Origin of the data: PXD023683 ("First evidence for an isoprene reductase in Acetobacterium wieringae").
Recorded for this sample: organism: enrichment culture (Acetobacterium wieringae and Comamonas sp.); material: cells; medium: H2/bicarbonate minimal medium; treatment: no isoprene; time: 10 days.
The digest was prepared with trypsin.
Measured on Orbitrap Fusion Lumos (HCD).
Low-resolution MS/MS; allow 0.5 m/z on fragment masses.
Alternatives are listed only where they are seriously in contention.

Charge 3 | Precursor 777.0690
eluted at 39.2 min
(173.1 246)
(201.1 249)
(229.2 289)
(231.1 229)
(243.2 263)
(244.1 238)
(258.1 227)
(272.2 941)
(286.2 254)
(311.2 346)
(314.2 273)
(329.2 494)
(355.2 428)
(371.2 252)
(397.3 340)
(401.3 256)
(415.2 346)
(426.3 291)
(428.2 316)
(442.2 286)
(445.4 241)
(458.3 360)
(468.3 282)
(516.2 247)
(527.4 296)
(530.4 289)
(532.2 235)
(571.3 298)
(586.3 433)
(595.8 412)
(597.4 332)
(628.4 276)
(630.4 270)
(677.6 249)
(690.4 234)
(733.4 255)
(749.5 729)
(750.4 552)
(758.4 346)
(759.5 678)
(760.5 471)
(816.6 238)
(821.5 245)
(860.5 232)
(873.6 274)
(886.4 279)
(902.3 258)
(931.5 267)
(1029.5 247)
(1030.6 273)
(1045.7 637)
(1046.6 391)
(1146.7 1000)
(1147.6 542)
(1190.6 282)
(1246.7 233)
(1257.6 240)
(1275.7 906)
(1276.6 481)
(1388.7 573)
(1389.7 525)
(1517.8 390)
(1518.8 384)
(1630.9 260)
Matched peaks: 355.2 [y3 +HAK], 468.3 [y4 +L], 597.4 [y5 +E], 873.6 [y7 +LY], 1045.7 [y9 +GD], 1146.7 [y10 +T], 1275.7 [y11 +E], 1388.7 [y12 +L], 1517.8 [y13 +E], 759.5 [y13^2+], 1630.9 [y14 +L], 902.3 [y16^2+ +TA], 1029.5 [y19^2+ +VGV], 758.4 [y21^3+ +DV], 173.1 [b2 +GD], 272.2 [b3 +V], 371.2 [b4 +V], 428.2 [b5 +G], 527.4 [b6 +V], 628.4 [b7 +T], 931.5 [b18^2+], 201.1 [y2-NH3], 1257.6 [y11-H2O], 1046.6 [y9 isotope], 1147.6 [y10 isotope], 1276.6 [y11 isotope], 1389.7 [y12 isotope], 1518.8 [y13 isotope]
Likeliest peptide: GDVVGVTALELETGDLYELHAK - tentative, 50%; alternatively GDVVGVTAIELETGDLYELHAK - tentative, 50%
Neutral mass: 2328.185 Da